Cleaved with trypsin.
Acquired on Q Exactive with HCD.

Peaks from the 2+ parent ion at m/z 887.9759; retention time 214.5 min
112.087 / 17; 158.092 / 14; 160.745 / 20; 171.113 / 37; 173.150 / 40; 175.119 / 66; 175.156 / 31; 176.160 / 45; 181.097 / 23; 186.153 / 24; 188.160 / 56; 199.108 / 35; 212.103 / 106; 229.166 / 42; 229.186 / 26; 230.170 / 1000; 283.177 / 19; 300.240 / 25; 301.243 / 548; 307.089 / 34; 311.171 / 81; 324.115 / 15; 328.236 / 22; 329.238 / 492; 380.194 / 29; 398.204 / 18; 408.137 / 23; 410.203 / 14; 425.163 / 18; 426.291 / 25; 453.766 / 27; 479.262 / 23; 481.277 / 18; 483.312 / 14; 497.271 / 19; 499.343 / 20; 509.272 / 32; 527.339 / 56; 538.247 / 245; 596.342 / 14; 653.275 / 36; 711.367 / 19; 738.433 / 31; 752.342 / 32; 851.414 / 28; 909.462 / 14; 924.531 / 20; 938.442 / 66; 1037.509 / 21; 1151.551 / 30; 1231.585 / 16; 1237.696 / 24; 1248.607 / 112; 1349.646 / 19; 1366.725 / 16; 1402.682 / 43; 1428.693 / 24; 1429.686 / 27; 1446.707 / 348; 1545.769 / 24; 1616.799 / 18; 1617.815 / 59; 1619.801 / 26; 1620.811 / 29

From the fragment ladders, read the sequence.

A precursor at m/z 887.9759 with charge 2+ means a neutral mass of 1773.937 Da.

Reading from the C-terminal end, the y series starts at water plus a proton (19.018):
y1 175.119: +156.101 = R
y2 324.115: +148.996 = C(+45.99)
y3 425.163: +101.048 = T
y4 538.247: +113.084 = L/I
y5 653.275: +115.028 = D
y6 752.342: +99.067 = V
y7 851.414: +99.072 = V
y8 938.442: +87.028 = S
y9 1037.509: +99.067 = V
y10 1151.551: +114.042 = N
y11 1248.607: +97.056 = P
y12 1349.646: +101.039 = T
y13 1446.707: +97.061 = P
What is left from the last y ion to MH+: 328.24 = V with the terminal +229.16

b ladder as read from the N-terminus, with a proton (1.007) as the base:
b1 329.238: +328.231 = V with the terminal +229.16
b2 426.291: +97.053 = P
b3 527.339: +101.048 = T
b5 738.433: +211.094 = a gap, perhaps N + P
b? 924.531: +186.098 = a gap, perhaps W, or S + V
b? 1237.696: +313.165 = a gap, left open

We match the spectrum to [TMT6plex]-VPTPNVSVVDLTC[Methylthio]R, calculated mass 1773.932 Da. The ladders do not distinguish L from I.

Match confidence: 0.99
Fragment matches: immonium R-17 = 112.087; y1-17 = 158.092; int(PT-28) = 171.113; y1 = 175.119; int(PT-18) = 181.097; int(PT) = 199.108; int(PN) = 212.103; intact tag = 230.170; a1 = 301.243; y2-17 = 307.089; int(PNV) = 311.171; y2 = 324.115; b1 = 329.238; int(PNVS) = 398.204; y3-17 = 408.137; int(PTPN) = 410.203; y3 = 425.163; b2 = 426.291; int(PNVSV) = 497.271; a3 = 499.343; int(PTPNV) = 509.272; b3 = 527.339; y4 = 538.247; int(PNVSVV) = 596.342; y5 = 653.275; b5 = 738.433; y6 = 752.342; y7 = 851.414; b7 = 924.531; y8 = 938.442; y9 = 1037.509; y10 = 1151.551; y11-17 = 1231.585; b10 = 1237.696; y11 = 1248.607; y12 = 1349.646; y13-18 = 1428.693; y13-17 = 1429.686; y13 = 1446.707